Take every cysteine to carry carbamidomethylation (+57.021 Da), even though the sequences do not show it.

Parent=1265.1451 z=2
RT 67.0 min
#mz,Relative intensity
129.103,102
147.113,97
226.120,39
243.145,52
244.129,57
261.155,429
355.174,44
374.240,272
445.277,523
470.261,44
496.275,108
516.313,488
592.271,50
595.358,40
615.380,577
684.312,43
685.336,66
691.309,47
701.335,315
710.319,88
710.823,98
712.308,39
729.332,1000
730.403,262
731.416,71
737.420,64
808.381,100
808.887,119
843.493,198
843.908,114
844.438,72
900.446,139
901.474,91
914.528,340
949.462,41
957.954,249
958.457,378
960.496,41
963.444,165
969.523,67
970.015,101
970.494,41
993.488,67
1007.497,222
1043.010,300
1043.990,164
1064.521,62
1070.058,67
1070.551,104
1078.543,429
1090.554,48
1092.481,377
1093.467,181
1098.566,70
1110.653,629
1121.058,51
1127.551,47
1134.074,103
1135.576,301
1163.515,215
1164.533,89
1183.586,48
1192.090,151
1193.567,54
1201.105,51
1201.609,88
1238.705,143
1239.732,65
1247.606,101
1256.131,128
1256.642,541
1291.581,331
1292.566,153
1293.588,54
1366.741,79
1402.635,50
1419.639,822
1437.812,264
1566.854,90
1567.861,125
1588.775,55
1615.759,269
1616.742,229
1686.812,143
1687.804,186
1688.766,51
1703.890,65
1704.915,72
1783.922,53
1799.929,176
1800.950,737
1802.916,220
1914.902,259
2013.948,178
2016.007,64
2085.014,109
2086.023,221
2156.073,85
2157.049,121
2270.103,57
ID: VYAGSNHPHEAQQPVALDVAALNK (prob. 99%)
Calculated monoisotopic mass: 2528.2772 Da
Mass error: -0.6 ppm
Cleavages seen: 20 of 23
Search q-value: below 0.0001
Source protein: Large ribosomal subunit protein uL13 (rplM, Q1MIP2)
Location: 125-148
Precursor neutral mass: 2528.276 Da
Order not shown by the fragments: V1-Y2, S5-N6, P14-V15
Fragment ions: y1-H2O at 129.103 | y1 at 147.113 | int. QP at 226.120 | y2-H2O at 243.145 | y2-NH3 at 244.129 | y2 at 261.155 | y3 at 374.240 | y4 at 445.277 | int. PVALD at 496.275 | y5 at 516.313 | b6 at 592.271 | y6 at 615.380 | a7 at 701.335 | b13++ at 710.319 | b13++ isotope at 710.823 | b7-NH3 at 712.308 | b7 at 729.332 | y7 at 730.403 | b15++ at 808.381 | b15++ isotope at 808.887 | y8 at 843.493 | b16++ at 843.908 | b17++ at 900.446 | y9 at 914.528 | b18-NH3++ at 949.462 | b18++ at 957.954 | b18++ isotope at 958.457 | y18-H2O++ at 960.496 | b9 at 963.444 | y18++ at 969.523 | b19++ at 1007.497 | b20++ at 1043.010 | y20++ at 1070.058 | y20++ isotope at 1070.551 | b21++ at 1078.543 | b10 at 1092.481 | y21++ at 1098.566 | y11 at 1110.653 | y22++ at 1134.074 | b11 at 1163.515 | b23-NH3++ at 1183.586 | b23++ at 1192.090 | y12 at 1238.705 | parent-H2O++ at 1256.131 | parent-NH3++ at 1256.642 | b12 at 1291.581 | b13-NH3 at 1402.635 | b13 at 1419.639 | y14 at 1437.812 | y15 at 1566.854 | y15 isotope at 1567.861 | b15 at 1615.759 | b16 at 1686.812 | b16 isotope at 1687.804 | y16 at 1703.890 | y17-NH3 at 1783.922 | y17 at 1800.950 | b18 at 1914.902 | b19 at 2013.948 | b20 at 2085.014 | b20 isotope at 2086.023 | b21 at 2156.073

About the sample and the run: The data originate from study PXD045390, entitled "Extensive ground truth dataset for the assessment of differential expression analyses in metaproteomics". Digestion of the proteins employed trypsin. Instrument: Orbitrap Exploris 480, HCD.